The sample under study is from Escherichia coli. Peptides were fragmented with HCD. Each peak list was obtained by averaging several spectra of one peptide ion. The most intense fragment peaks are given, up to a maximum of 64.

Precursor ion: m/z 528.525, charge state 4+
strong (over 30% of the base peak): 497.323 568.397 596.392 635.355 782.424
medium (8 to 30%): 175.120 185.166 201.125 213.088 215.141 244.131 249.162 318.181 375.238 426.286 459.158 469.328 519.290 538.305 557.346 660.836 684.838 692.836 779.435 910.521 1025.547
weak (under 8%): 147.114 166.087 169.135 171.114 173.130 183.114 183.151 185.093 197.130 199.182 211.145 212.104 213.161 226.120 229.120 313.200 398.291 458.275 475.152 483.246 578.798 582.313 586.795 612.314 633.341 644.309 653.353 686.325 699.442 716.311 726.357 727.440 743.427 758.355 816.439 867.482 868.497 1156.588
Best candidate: RGVLAVM[Oxidation]PDMDKFPYTVR
Probability correct: 0.50
Runners-up: RGVLAVMPDM[Oxidation]DKFPYTVR (0.50)
Positional isomers that this scan does not fully resolve.
Protein: Polyribonucleotide nucleotidyltransferase (pnp, P05055)
Location: 409-426
Protein's organism: Escherichia coli
Identified fragments (top candidate): 171.114 [internal-AV]; 173.130 [internal-TV-CO]; 175.120 [y1+]; 183.114 [internal-TV-H2O]; 185.093 [internal-PD-CO]; 185.166 [internal-VL-CO]; 201.125 [internal-TV]; 213.088 [internal-PD]; 213.161 [internal-VL]; 244.131 [internal-DK]; 249.162 [b5++]; 313.200 [b3+]; 318.181 [y5++]; 375.238 [y3+]; 398.291 [a4+]; 426.286 [b4+]; 459.158 [internal-PDMD]; 469.328 [a5+]; 497.323 [b5+]; 538.305 [y4+]; 568.397 [a6+]; 578.798 [y9++]; 596.392 [b6+]; 635.355 [y5+]; 684.838 [y11++]; 726.357 [y12-CH4SO++]; 743.427 [b7+]; 758.355 [y12++]; 782.424 [y6+]; 910.521 [y7+]; 1025.547 [y8+]; 1156.588 [y9+]